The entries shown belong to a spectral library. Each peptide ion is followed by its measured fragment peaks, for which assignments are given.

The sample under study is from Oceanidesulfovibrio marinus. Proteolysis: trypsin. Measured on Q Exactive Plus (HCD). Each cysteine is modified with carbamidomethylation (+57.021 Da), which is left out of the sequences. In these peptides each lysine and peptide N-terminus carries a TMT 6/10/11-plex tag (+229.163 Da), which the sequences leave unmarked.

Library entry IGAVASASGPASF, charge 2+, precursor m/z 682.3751
110.071[7] 111.092[12] 115.087[4] 116.071[8] 120.081[40][F immonium] 136.076[4]
139.086[16] 141.102[23] 155.081[23] 159.076[6] 166.053[7] 166.086[23][y1]
167.081[100] 169.097[39] 173.092[4] 175.119[27] 187.108[11] 198.124[5]
207.113[7] 224.103[5][int(SGP-H2O)] 226.118[23][int(GPA)] 228.098[7] 228.134[14][int(GAV)] 230.170[17][whole tag]
233.165[5] 235.107[14][y2-H2O] 238.118[12][int(PAS-H2O)] 238.155[25] 242.113[14][int(SGP)] 244.129[4]
248.180[46] 253.118[46][y2] 256.129[38][int(PAS)] 266.149[47] 268.128[5] 274.139[4]
285.155[13] 294.108[4] 295.139[14] 306.144[4][y3-H2O] 313.150[29][int(ASGP)] 315.258[5][a1]
321.212[7] 331.160[5] 343.253[14][b1] 354.176[5] 355.723[23] 359.239[4]
364.160[4] 364.728[16] 376.275[7] 377.243[4] 382.171[10] 385.223[8]
391.241[34] 400.182[13] 400.246[6] 400.275[6][b2] 403.197[13][y4-H2O] 413.218[8]
421.207[27][y4] 425.752[5] 434.758[22] 443.317[4][a3] 449.270[4] 453.209[5]
454.263[5] 458.308[29] 460.218[7][y5-H2O] 463.268[29] 471.219[8] 471.312[26][b3]
478.228[11][y5] 511.795[9] 520.800[9] 542.387[6][a4] 547.313[8] 570.380[47][b4]
573.333[9] 590.828[4] 641.417[49][b5] 644.845[20] 702.358[11] 710.438[19][b6-H2O]
720.401[8] 728.449[45][b6] 759.871[17] 771.492[5][a7] 781.476[24][b7-H2O] 799.486[36][b7]
816.413[14] 857.459[13] 868.509[9][b8-H2O] 886.518[44][b8] 889.949[12] 925.529[31][b9-H2O]
939.485[5] 943.540[75][b9] 973.994[7] 1111.630[8][b11]
How sure: almost certain, 99%

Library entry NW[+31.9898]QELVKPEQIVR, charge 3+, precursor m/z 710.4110
102.055[3][E immonium] 109.614[4] 109.670[3] 109.725[4] 110.072[7] 112.087[4][R-NH3 immonium]
136.076[4] 157.133[4] 158.092[7][y1-NH3] 159.091[3][W immonium] 175.119[100][y1] 175.156[5]
176.159[7] 177.597[11] 177.607[9] 177.680[10] 177.690[10] 177.764[5]
177.773[4] 189.550[3] 227.102[5][int(PE)] 230.170[60][whole tag] 244.128[3] 248.181[11]
257.161[11][y2-NH3] 273.213[3] 274.187[7][y2] 301.207[10] 301.675[4] 302.687[3]
336.123[5] 344.213[13][b1] 355.161[9][int(PEQ)] 361.239[25] 376.276[9] 387.271[5][y3]
410.196[7] 468.242[3][int(PEQI)] 515.330[24][y4] 542.350[4] 549.845[13][y7²⁺] 550.347[13][y7²⁺ M+1]
562.280[7][b2] 567.314[3][int(PEQIV)] 599.381[8][y8²⁺] 604.371[5] 608.406[7] 616.360[3]
621.391[27] 645.379[3] 655.921[20][y9²⁺] 657.875[4] 676.360[7] 678.370[50]
679.428[15] 680.903[7] 681.405[9] 686.389[5][b7-NH3²⁺] 690.340[5][b3] 694.398[4]
694.900[97][b7²⁺] 694.971[4] 696.062[5] 701.078[4] 701.414[9] 704.405[19][parent-H2O³⁺]
704.736[33][parent-NH3³⁺] 724.400[5][y6-NH3] 741.425[56][y6] 784.475[8][y11²⁺] 803.648[3] 807.948[20][b9²⁺]
819.384[26][b4] 871.478[4] 871.978[19][b10²⁺] 872.480[23][b10²⁺ M+1] 884.993[21][y12-NH3²⁺] 893.509[3][y12²⁺]
894.011[4][y12²⁺ M+1] 914.532[4] 928.521[24][b11²⁺] 932.469[11][b5] 950.530[16] 977.538[9]
978.049[35][b12²⁺] 985.549[4] 986.048[50] 986.547[84] 987.166[4] 1002.046[4]
1031.534[9][b6] 1048.563[3] 1055.540[3] 1098.688[10][y7] 1197.763[5] 1198.620[3]
1231.682[3] 1388.798[3][b7] 1475.923[3] 1860.271[3]
How sure: highly likely, 90%